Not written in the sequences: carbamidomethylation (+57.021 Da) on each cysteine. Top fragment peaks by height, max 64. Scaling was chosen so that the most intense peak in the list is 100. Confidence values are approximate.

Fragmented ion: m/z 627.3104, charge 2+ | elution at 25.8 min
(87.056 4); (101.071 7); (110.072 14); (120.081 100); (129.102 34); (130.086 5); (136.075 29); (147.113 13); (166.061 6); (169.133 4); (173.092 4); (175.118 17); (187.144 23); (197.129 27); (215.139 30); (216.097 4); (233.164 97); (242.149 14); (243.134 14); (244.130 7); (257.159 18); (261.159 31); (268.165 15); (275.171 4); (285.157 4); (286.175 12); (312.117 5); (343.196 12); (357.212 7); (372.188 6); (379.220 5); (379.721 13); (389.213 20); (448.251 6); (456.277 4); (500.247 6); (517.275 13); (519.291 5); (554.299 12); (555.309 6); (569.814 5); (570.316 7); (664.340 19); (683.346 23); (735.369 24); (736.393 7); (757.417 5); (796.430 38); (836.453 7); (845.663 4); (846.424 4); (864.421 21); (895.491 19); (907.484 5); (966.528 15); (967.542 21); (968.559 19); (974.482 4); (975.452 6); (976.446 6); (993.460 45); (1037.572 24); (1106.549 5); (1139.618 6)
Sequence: FLEEAFQNQK - fair, 65% or FIEEAFQNQK - speculative, 35%
Assignments under the best match: {"120.081": "imm(F)", "233.164": "a2", "993.460": "y8", "129.102": "y1-H2O", "261.159": "b2", "215.139": "int(LE-CO)", "735.369": "y6", "864.421": "y7", "389.213": "y3", "664.340": "y5", "257.159": "y2-H2O", "243.134": "int(LE)", "147.113": "y1", "517.275": "y4", "101.071": "imm(Q)", "976.446": "y8-NH3", "372.188": "b3-H2O", "975.452": "y8-H2O", "500.247": "y4-NH3", "130.086": "y1-NH3", "1106.549": "y9", "87.056": "imm(N)", "275.171": "y2"}

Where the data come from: Derived from Homo sapiens. Fragmentation technique: HCD.